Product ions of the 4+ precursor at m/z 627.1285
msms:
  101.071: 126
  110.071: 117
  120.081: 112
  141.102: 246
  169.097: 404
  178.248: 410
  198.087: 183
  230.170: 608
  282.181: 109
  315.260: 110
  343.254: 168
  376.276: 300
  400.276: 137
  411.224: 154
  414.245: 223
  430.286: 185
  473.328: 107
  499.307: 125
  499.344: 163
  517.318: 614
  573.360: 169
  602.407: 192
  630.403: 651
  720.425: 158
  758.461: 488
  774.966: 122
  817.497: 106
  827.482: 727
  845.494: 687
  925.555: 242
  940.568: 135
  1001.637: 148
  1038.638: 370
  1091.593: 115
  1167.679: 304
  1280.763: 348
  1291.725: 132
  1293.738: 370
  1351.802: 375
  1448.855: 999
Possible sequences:
  (tmt)-ISSIQSIVPALEIANAHRK(tmt), probability 0.99
Modifications: a TMT 6/10/11-plex tag on the N-terminus and a TMT 6/10/11-plex tag on K19
Chemical formula: C106[13C]8H195N29[15N]2O31
Precursor error: +0.2 ppm
Matched intensity: 78%
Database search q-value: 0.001
Protein match: 60 kDa heat shock protein, mitochondrial (HSPD1, P10809)
Organism: Homo sapiens
Precursor neutral mass: 2504.485 Da
Order taken from the database: I7-V8, A14-R18
Peak assignments: immonium Q (101.071), immonium H (110.071), int(PA-28) (141.102), int(PA) (169.097), cleaved tag (230.170), int(PAL) (282.181), a1 (315.260), b1 (343.254), y1 (376.276), int(PALE) (411.224), b2 (430.286), b3-18 (499.307), b3 (517.318), a4 (602.407), b4 (630.403), b5 (758.461), a6 (817.497), b6-18 (827.482), b6 (845.494), y6 (925.555), b7-18 (940.568), y7 (1038.638), y8 (1167.679), y9 (1280.763), y10 (1351.802), y11 (1448.855)

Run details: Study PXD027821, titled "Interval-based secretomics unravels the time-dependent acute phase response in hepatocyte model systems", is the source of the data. The biological source of the sample is Homo sapiens. Recorded for this sample: material: secretome (cell culture supernatant). Protease used: trypsin. The mass spectrometer used for acquisition was Q Exactive.